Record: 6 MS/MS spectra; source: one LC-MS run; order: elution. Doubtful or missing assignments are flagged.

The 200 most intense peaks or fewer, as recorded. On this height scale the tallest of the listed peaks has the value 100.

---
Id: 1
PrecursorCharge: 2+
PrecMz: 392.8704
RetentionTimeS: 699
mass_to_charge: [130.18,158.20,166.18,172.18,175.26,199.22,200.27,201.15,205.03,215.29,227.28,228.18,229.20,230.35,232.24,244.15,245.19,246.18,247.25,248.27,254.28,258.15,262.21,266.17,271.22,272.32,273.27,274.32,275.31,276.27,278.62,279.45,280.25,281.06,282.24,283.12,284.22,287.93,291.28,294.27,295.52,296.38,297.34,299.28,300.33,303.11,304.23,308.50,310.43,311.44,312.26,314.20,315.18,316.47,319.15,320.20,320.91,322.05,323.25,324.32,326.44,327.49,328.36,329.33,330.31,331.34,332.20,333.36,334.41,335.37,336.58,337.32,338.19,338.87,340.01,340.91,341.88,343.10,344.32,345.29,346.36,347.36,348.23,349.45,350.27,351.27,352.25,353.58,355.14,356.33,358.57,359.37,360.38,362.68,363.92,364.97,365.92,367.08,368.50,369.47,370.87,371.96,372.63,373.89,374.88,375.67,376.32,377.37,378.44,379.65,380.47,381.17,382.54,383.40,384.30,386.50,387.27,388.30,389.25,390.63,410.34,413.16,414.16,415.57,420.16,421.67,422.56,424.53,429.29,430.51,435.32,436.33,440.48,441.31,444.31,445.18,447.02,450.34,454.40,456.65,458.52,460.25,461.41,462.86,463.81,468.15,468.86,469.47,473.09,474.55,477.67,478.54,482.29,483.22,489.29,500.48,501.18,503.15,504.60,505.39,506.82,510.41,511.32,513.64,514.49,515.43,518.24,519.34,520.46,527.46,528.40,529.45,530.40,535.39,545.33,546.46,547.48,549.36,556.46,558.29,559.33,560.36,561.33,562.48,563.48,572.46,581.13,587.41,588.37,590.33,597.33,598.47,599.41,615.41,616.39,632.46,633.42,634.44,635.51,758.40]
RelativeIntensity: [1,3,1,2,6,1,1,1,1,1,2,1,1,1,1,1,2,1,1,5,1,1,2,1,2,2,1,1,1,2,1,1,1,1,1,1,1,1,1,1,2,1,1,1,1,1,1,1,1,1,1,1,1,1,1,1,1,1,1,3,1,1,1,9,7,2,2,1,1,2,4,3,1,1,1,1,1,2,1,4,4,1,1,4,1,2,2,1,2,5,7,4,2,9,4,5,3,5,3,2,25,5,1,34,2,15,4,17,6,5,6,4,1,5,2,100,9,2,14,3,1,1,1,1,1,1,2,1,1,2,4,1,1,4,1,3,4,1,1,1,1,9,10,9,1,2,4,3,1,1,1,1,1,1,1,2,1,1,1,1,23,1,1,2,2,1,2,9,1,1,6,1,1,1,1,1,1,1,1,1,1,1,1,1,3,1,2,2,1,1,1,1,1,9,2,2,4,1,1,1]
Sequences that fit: not identified

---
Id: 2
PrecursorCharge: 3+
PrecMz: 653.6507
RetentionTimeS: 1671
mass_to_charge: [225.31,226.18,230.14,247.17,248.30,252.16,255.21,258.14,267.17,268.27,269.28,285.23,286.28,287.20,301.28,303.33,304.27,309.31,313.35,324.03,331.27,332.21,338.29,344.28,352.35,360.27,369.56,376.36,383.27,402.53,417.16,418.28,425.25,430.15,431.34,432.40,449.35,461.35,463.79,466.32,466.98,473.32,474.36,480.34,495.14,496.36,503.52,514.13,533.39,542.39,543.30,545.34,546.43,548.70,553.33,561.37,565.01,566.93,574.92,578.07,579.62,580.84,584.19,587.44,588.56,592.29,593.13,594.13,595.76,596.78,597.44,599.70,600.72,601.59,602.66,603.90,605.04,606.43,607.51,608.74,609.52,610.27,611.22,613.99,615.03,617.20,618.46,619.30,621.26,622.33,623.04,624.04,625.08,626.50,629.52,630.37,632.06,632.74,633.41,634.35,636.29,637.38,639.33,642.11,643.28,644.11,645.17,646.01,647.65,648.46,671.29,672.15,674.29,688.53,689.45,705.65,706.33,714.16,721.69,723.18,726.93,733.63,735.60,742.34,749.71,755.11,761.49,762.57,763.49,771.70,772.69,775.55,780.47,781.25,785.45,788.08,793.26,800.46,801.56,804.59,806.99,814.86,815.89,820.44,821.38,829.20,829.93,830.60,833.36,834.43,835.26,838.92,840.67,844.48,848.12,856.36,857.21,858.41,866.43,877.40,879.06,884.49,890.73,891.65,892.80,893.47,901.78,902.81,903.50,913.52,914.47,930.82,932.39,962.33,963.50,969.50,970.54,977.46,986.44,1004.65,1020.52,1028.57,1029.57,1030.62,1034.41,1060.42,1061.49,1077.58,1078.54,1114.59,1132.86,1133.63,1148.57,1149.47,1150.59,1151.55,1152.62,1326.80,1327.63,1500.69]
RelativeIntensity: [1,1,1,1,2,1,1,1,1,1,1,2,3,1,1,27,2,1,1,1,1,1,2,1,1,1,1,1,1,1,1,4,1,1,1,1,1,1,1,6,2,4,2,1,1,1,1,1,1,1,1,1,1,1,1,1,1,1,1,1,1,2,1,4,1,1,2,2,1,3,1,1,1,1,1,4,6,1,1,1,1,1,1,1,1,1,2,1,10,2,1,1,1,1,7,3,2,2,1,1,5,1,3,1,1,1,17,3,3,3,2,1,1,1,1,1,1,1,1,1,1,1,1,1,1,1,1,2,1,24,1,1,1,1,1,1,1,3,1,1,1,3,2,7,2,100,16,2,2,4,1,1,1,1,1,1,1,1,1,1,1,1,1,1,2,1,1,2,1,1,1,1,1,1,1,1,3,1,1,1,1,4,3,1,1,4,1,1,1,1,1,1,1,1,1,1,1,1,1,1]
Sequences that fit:
- [+229.1629]-TPNEEIDRQNDDQR (90%)
Elemental formula: C75[13C]4H128N25[15N]O32
Peak identities: b12++ = 829.20, y2 or a1 = 303.33, b11++ = 771.70, y10++ = 645.17, y7++ = 466.32, y3 = 418.28, b7 = 1028.57, y2-NH3 = 286.28, y13++ = 814.86, b5 = 800.46, b11-H2O++ = 762.57, b5 13C = 801.56

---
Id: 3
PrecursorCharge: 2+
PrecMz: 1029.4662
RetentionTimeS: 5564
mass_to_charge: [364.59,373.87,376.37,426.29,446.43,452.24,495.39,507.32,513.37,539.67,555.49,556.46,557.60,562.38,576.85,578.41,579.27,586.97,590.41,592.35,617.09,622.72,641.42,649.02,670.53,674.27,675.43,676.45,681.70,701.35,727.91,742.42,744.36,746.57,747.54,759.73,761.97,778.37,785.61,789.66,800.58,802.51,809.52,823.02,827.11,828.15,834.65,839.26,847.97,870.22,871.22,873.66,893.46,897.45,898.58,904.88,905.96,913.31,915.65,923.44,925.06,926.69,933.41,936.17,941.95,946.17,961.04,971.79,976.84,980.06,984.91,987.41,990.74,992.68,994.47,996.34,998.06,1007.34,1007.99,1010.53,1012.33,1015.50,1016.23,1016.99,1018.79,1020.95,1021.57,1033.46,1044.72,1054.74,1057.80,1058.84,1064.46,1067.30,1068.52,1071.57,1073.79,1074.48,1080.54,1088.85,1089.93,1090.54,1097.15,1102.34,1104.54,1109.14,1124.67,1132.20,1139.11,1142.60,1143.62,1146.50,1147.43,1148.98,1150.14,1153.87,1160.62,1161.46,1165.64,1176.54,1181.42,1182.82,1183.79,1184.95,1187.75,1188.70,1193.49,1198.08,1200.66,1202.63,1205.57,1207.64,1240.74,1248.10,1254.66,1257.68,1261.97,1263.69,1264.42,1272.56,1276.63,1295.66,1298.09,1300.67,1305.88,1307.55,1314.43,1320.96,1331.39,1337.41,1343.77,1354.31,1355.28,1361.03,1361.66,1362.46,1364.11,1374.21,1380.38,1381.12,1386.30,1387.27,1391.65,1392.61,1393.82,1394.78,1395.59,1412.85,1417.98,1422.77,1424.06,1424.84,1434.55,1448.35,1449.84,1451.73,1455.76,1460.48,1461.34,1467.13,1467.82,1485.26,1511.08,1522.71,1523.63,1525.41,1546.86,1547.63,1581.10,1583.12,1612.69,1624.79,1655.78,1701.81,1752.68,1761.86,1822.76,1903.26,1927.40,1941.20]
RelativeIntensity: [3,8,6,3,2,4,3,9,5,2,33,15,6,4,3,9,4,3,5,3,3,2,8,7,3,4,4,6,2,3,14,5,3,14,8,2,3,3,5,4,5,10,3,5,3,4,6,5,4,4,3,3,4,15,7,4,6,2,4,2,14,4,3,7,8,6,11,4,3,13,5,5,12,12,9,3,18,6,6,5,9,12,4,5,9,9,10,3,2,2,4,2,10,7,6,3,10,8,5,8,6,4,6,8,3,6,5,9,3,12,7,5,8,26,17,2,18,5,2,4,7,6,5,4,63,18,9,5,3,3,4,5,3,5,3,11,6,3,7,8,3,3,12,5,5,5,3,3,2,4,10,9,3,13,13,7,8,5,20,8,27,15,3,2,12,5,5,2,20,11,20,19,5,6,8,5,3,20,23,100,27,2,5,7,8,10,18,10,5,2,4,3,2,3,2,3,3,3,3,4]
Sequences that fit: no confident match

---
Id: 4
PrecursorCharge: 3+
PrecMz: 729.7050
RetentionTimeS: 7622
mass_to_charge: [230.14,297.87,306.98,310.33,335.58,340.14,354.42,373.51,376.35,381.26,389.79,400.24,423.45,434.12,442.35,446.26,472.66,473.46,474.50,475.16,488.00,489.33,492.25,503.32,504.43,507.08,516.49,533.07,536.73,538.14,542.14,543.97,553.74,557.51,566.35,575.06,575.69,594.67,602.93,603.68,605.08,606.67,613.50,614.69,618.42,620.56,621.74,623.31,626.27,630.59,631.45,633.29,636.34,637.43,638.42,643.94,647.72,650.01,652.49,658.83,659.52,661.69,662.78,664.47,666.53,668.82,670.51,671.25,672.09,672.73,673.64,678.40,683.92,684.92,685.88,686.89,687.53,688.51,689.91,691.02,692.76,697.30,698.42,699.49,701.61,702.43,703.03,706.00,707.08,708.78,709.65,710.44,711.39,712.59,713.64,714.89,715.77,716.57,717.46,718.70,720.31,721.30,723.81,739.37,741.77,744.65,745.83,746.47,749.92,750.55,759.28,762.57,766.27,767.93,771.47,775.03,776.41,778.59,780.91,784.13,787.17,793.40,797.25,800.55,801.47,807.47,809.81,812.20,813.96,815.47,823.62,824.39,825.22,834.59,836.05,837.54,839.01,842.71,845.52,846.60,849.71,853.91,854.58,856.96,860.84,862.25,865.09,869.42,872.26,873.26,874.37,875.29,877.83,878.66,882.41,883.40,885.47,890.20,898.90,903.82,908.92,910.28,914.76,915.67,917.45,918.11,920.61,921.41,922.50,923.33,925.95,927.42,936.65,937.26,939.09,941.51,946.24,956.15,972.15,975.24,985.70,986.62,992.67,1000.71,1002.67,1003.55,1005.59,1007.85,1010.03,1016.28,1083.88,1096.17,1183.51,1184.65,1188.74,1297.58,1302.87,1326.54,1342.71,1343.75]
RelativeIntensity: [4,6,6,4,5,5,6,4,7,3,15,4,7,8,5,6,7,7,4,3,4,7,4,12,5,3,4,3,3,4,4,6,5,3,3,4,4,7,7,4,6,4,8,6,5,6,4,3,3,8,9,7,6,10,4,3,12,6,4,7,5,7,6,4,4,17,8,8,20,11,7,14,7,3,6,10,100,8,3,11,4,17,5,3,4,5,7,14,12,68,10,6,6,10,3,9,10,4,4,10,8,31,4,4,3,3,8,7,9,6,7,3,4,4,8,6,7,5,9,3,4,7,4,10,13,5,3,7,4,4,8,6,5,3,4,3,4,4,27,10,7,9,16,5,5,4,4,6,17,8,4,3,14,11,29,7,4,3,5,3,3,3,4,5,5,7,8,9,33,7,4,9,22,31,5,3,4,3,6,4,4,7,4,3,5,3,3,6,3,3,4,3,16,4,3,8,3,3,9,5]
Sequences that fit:
- [+229.1629]-LFQQVPYQFC[+57.0215]NVVC[+57.0215]R (30%)
Peak identities: y14++ = 922.50, y11++ = 721.30, b5 = 845.52, y10++ = 672.09, b12++ = 877.83, b9++ = 691.02, b5 13C = 846.60, b13++ = 927.42, y10 = 1342.71, b4 = 746.47, y10 13C = 1343.75, b3 = 618.42

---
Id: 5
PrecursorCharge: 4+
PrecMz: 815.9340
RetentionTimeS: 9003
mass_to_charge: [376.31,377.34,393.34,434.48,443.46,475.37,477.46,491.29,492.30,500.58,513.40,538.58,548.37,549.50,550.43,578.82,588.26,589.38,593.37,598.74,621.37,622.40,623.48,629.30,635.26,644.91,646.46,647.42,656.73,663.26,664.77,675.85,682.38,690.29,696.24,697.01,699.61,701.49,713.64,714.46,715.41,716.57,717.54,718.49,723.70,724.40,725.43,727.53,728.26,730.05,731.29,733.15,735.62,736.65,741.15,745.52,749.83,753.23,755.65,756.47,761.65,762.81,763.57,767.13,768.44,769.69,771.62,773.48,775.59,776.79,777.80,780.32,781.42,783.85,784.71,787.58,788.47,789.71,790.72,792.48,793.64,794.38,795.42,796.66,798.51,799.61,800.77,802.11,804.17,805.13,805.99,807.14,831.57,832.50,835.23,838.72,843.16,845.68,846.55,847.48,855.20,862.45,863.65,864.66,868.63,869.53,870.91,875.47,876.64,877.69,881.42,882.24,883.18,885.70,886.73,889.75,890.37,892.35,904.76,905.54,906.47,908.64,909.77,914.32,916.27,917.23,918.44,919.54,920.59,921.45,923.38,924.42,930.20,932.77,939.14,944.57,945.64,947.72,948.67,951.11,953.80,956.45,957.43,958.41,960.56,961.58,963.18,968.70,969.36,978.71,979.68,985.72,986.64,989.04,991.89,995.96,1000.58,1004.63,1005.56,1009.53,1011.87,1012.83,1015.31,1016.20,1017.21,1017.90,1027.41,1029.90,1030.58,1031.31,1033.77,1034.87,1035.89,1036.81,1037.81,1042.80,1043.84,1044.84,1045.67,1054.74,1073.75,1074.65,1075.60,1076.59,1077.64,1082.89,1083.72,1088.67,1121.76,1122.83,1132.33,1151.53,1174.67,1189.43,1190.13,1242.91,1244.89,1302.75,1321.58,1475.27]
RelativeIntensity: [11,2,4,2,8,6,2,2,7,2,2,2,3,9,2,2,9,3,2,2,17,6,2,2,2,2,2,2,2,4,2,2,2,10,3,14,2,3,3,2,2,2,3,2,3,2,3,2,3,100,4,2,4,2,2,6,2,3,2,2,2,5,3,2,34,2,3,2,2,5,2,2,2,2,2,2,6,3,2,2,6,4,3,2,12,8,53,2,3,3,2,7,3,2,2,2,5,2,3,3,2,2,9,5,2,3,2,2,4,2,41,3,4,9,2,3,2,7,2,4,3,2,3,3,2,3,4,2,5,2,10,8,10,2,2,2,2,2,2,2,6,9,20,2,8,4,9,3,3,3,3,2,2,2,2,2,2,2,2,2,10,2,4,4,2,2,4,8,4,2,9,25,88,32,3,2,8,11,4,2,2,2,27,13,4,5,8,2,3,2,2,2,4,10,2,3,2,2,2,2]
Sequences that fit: no confident match

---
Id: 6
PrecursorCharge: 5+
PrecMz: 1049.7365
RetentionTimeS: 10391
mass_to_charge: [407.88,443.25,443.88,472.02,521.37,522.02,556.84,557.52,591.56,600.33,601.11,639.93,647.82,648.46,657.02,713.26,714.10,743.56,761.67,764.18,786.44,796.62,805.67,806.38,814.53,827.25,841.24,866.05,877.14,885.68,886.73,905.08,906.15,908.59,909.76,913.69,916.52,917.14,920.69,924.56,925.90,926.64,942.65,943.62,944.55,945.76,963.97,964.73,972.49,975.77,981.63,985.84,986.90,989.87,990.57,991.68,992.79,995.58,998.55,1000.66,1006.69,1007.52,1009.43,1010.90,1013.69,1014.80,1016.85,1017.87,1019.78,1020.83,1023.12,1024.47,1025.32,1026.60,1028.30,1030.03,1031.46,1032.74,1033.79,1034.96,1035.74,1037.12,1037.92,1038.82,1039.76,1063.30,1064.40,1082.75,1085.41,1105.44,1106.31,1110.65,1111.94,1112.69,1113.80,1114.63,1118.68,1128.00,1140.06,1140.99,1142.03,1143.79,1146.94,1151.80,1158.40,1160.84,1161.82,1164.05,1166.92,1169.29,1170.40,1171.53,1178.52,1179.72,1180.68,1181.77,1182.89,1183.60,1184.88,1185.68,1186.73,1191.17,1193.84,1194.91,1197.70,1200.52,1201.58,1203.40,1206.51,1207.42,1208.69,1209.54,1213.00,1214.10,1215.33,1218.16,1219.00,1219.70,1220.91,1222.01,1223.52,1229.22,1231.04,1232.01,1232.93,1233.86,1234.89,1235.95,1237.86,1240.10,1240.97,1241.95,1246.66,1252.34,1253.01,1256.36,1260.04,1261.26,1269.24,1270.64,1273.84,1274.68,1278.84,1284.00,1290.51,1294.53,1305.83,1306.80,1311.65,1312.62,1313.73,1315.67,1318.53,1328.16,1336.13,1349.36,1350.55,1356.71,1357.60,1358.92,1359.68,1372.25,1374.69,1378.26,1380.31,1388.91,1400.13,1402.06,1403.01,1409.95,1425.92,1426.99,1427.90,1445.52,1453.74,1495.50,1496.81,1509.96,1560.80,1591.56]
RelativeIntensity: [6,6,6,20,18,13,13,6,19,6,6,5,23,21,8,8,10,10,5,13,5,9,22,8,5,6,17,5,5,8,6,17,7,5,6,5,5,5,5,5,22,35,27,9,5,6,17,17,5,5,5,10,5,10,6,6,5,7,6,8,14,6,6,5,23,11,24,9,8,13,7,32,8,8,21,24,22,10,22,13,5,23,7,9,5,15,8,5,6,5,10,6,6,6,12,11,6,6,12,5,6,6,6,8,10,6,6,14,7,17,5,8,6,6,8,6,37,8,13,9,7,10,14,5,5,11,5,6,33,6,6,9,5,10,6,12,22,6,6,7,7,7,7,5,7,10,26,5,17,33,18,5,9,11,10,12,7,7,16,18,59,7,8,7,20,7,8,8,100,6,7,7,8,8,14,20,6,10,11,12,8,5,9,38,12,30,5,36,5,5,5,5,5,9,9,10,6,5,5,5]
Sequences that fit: no peptide assigned

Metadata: Organism: Homo sapiens. Digest: trypsin. Spectra were acquired by CID fragmentation; the instrument was Orbitrap Fusion Lumos. Fragment tolerance: 0.5 m/z.